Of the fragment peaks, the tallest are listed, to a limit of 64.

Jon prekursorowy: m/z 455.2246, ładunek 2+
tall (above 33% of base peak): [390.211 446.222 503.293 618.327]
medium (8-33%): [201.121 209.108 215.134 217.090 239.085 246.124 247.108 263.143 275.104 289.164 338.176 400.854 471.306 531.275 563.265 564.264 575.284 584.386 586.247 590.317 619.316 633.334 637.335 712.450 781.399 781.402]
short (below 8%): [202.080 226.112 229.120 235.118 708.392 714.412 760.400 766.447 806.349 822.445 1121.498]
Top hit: QYDITNR, 0.99
Formula: C38H60N12O14
Mass error: -0.6 ppm
Bond coverage: 5 of 6
Order not shown by the fragments: N6-R7
What each peak is:
229.120  int DI
275.104  b2-NH3
289.164  y2
390.211  y3
446.222  precursor-H2O++
503.293  y4
618.327  y5
781.399  y6

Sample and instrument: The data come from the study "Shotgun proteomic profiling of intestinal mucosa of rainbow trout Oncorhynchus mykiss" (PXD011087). The sample is from Oncorhynchus mykiss. The proteins were cleaved with trypsin. Spectrometer: TripleTOF 5600.